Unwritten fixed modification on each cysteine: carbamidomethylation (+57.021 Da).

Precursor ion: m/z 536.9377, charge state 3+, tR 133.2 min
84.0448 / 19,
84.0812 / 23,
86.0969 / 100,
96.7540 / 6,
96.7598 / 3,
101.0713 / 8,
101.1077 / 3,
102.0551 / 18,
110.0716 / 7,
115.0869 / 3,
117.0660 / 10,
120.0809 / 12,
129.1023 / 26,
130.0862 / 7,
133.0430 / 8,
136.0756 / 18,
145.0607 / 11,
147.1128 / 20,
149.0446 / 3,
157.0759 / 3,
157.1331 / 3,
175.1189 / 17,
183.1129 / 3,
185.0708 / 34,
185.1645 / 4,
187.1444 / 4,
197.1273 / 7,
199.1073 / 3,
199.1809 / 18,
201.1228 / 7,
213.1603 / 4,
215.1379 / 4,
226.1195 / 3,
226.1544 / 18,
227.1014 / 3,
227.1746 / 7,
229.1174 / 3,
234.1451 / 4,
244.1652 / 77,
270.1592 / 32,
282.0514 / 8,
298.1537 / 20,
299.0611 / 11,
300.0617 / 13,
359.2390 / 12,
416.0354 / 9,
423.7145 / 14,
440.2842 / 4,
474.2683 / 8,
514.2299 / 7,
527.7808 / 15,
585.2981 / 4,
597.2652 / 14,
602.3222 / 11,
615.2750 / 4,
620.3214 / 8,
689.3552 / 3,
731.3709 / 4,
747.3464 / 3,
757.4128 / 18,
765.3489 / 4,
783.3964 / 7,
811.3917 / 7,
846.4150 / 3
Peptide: SGSYRVDLEQDAIR
Match confidence: 0.99
Monoisotopic mass: 1607.7903 Da
Error: +0.6 ppm
Intensity explained: 32%
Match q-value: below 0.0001
Source protein: Large ribosomal subunit protein eL28 (TRIADDRAFT_63092, B3RP55)
Stretches of unproven order: S1-G2, Y4-D7, A12-I13
Marked peaks: 84.0448 immonium E-H2O | 86.0969 immonium L/I | 101.0713 immonium Q | 102.0551 immonium E | 117.0660 a2+ | 136.0756 immonium Y | 145.0607 b2+ | 175.1189 y1+ | 359.2390 y3+ | 474.2683 y4+ | 585.2981 y5-NH3+ | 602.3222 y5+ | 689.3552 y11++ | 731.3709 y6+ | 747.3464 b7-H2O+ | 765.3489 b7+

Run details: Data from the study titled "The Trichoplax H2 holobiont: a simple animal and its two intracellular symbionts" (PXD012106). Sample organism: Trichoplax sp. H2. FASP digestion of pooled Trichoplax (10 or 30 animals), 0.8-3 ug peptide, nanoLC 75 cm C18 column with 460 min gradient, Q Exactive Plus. Experimental condition: material: whole animals. The proteins had been digested by trypsin. Fragmentation was done with HCD.